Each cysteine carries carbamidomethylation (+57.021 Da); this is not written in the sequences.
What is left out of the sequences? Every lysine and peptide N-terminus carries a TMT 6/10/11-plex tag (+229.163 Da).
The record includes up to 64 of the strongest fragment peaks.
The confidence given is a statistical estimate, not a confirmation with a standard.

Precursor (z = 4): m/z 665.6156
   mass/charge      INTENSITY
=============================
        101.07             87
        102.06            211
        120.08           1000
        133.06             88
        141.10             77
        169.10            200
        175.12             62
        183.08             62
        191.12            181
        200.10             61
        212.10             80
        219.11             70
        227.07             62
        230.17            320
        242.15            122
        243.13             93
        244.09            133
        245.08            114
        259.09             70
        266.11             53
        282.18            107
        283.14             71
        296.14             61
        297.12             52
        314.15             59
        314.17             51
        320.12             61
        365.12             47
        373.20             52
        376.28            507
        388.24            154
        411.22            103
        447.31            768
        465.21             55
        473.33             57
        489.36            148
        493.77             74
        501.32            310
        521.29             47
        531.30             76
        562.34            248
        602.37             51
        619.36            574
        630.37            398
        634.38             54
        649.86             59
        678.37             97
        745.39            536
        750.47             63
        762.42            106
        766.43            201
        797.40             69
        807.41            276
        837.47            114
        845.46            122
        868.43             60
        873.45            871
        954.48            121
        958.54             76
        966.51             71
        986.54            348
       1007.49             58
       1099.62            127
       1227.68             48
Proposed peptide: GTLEDQIIQANPALEAFGN[Deamidated]AK (prob. 0.99)
Monoisotopic mass: 2658.4270 Da | Precursor mass error: +2.3 ppm | Intensity explained: 83% | Bonds covered: 15 of 20 | Residues whose order the peaks leave open: G1-T2, A10-L14
Peaks accounted for:
mz,ion
376.28,y1
447.31,y2
562.34,y3
619.36,y4
766.43,y5
837.47,y6
966.51,y7
388.24,b2
501.32,b3
630.37,b4
745.39,b5
873.45,b6
986.54,b7
1099.62,b8
1227.68,b9
531.30,y8-H2O²⁺
473.33,a3
602.37,a4
845.46,a6
958.54,a7
141.10,int PA-CO
169.10,int PA
191.12,int AF-CO
200.10,int QA
212.10,int NP
219.11,int AF
227.07,int ED-H2O
242.15,int QI
243.13,int LE
244.09,int DQ
245.08,int ED
282.18,int PAL
283.14,int ANP
314.15,int QAN
314.17,int ALE
320.12,int FGN[Deamidated]
411.22,int PALE
101.07,Imm-Q
102.06,Imm-E
120.08,Imm-F
230.17,tag ion

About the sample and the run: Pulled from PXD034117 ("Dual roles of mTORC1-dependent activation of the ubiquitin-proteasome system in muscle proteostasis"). Organism: Mus musculus. Protease used: trypsin. Recorded on Q Exactive HF.